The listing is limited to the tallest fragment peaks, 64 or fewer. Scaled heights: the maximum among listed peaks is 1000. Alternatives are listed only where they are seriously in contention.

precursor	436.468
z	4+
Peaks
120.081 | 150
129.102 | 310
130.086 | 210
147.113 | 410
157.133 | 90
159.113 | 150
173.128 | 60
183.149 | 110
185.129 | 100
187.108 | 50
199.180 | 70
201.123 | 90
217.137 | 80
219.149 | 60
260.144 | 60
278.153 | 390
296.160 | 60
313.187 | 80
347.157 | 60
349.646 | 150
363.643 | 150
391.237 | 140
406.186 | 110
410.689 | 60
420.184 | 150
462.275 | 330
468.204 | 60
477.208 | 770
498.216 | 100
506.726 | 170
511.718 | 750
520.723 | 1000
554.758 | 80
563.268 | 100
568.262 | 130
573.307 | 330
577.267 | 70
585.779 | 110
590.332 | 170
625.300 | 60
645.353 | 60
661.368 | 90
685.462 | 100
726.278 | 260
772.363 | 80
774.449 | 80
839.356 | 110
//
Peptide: SDDRDHLNSLQALMK
Probability: 0.99
Elemental formula: C71H119N23O26S
Calculated mass: 1741.8417 Da
Cleavages seen: 9 of 14
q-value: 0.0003
Source protein: Spectrin alpha chain, erythrocytic 1 (Spta1, P08032)
Organism: Mus musculus
Observed mass: 1741.843 Da
Order not shown by the fragments: S1-H6
Peaks accounted for:
520.723,b9 2+
477.208,b8 2+
511.718,b9-H2O 2+
147.113,y1
278.153,y2
462.275,y4
573.307,y5-NH3
129.102,y1-H2O
726.278,b6
130.086,y1-NH3
590.332,y5
363.643,b6 2+
420.184,b7 2+
391.237,y3
568.262,b10-H2O 2+
839.356,b7
185.129,internal AL
157.133,internal AL-CO
201.123,internal SL
313.187,internal LQA
577.267,b10 2+
173.128,internal SL-CO
260.144,y2-H2O
468.204,b8-H2O 2+

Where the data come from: The sample comes from Mus musculus. Experimental condition: material: brain. Digested with trypsin. Data acquired on Q Exactive.